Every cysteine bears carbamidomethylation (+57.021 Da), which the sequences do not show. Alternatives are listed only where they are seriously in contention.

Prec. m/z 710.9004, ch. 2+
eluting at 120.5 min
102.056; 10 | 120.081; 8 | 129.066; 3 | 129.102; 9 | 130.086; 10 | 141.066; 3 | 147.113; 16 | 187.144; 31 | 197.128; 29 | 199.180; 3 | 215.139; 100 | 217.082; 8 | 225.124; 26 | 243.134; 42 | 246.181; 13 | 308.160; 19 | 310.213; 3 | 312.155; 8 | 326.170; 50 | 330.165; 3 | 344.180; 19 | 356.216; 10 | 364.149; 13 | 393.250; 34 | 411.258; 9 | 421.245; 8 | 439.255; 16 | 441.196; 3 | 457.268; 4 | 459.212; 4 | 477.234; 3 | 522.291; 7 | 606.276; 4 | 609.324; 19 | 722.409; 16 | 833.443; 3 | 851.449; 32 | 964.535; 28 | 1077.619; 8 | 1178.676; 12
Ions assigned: 147.113 [y1 +K], 246.181 [y2 +V], 393.250 [y3 +F], 522.291 [y4 +E], 609.324 [y5 +S], 722.409 [y6 +L], 851.449 [y7 +E], 964.535 [y8 +I], 1077.619 [y9 +L], 1178.676 [y10 +T], 243.134 [b2 +EL], 344.180 [b3 +T], 457.268 [b4 +L], 129.102 [y1-18], 130.086 [y1-17], 833.443 [y7-18], 225.124 [b2-18], 326.170 [b3-18], 439.255 [b4-18], 102.056 [a1], 215.139 [a2], 217.082 [internal SE], 312.155 [internal ELS-18], 330.165 [internal ELS], 356.216 [internal LIE], 364.149 [internal SEF], 477.234 [internal LSEF], 120.081 [imm(F)]
Sequence: ELTLIELSEFVK, 0.99
Calculated mass: 1419.7861 Da
Intensity explained: 81%
Bond coverage: 10 of 11
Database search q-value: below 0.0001
Precursor neutral mass: 1419.786 Da

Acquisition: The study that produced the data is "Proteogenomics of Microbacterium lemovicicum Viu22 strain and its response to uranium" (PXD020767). The specimen is from Microbacterium sp. LEw-1055. Sample conditions: strain: Viu22. Cleavage enzyme: trypsin. The mass spectrometer was Q Exactive HF.